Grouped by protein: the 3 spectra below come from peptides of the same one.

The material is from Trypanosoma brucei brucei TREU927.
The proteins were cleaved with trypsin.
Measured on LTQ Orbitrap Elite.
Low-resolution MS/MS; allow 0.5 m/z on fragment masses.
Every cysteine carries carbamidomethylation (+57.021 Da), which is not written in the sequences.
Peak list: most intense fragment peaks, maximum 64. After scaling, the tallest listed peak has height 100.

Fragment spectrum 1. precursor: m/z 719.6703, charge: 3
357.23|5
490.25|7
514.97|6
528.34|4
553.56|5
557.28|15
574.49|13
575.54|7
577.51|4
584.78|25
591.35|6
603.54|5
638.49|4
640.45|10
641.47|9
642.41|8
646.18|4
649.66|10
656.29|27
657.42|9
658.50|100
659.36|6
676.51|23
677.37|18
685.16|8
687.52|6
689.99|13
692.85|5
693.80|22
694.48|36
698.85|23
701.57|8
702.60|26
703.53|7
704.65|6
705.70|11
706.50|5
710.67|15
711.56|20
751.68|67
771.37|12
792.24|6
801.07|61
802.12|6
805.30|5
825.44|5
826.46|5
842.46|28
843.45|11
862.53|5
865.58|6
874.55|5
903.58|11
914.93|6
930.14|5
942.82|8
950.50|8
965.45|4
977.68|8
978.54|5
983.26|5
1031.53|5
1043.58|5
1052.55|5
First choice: AEDLQVDAPLQDGEGEDTVR (0.99)
Peak assignments: 490.25 is y4 | 676.51 is y6 | 805.30 is y7 | 862.53 is y8 | 977.68 is y9 | 658.50 is y12^2+ | 693.80 is y13^2+ | 751.68 is y14^2+ | 801.07 is y15^2+ | 1043.58 is y19^2+ | 557.28 is b5 | 656.29 is b6 | 771.37 is b7 | 842.46 is b8 | 1052.55 is b10 | 942.82 is b18^2+ | 357.23 is y3-H2O | 657.42 is b6 isotope | 843.45 is b8 isotope | 978.54 is y9 isotope

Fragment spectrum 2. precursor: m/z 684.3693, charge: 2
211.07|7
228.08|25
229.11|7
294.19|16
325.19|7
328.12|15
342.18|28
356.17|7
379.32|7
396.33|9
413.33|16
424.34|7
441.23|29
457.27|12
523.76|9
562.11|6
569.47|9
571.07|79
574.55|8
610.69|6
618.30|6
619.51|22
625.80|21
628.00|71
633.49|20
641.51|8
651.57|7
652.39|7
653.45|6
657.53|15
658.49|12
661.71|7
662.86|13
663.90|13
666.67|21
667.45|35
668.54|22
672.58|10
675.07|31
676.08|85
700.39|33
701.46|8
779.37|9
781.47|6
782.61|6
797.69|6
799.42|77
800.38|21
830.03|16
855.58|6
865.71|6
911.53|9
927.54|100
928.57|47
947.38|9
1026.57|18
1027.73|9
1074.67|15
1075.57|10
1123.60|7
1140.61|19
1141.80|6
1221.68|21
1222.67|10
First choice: INNVKVENYFK (0.99)
Peak assignments: 294.19 is y2 | 457.27 is y3 | 700.39 is y5 | 799.42 is y6 | 927.54 is y7 | 1026.57 is y8 | 1140.61 is y9 | 571.07 is y9^2+ | 628.00 is y10^2+ | 228.08 is b2 | 342.18 is b3 | 441.23 is b4 | 569.47 is b5 | 911.53 is b8 | 1074.67 is b9 | 1221.68 is b10 | 781.47 is y6-H2O | 1123.60 is y9-NH3 | 211.07 is b2-NH3 | 325.19 is b3-NH3 | 424.34 is b4-NH3 | 779.37 is b7-H2O | 413.33 is a4 | 675.07 is prec-H2O^2+ | 701.46 is y5 isotope | 800.38 is y6 isotope | 928.57 is y7 isotope | 1027.73 is y8 isotope | 1075.57 is b9 isotope | 1141.80 is y9 isotope | 1222.67 is b10 isotope

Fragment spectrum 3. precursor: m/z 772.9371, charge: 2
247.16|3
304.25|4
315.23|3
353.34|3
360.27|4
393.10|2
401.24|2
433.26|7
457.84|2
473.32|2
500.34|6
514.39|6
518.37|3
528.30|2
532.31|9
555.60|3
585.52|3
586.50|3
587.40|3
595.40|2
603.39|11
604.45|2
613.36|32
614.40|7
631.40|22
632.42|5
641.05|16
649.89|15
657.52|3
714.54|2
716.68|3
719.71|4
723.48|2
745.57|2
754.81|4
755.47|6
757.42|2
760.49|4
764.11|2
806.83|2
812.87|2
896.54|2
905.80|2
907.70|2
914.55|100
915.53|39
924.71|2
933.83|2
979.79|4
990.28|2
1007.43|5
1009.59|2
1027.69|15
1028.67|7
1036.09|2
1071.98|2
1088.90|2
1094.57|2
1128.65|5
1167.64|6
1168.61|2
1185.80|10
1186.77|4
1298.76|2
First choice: VFLGTLPTLAVEER (0.99)
Peak assignments: 304.25 is y2 | 433.26 is y3 | 532.31 is y4 | 603.39 is y5 | 914.55 is y8 | 457.84 is y8^2+ | 1027.69 is y9 | 1128.65 is y10 | 1185.80 is y11 | 1298.76 is y12 | 649.89 is y12^2+ | 723.48 is y13^2+ | 247.16 is b2 | 360.27 is b3 | 518.37 is b5 | 631.40 is b6 | 896.54 is y8-H2O | 1009.59 is y9-H2O | 1167.64 is y11-H2O | 641.05 is y12-H2O^2+ | 500.34 is b5-H2O | 613.36 is b6-H2O | 924.71 is b9-H2O | 764.11 is prec-H2O^2+ | 604.45 is y5 isotope | 632.42 is b6 isotope | 915.53 is y8 isotope | 1028.67 is y9 isotope | 1186.77 is y11 isotope

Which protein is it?
Uncharacterized protein (Tb06.26G9.1150, Q586Y7).

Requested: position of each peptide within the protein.
VFLGTLPTLAVEER (18-31), INNVKVENYFK (246-256), AEDLQVDAPLQDGEGEDTVR (420-439).

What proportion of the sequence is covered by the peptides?
Residue count: 45 covered of 444 total (10%).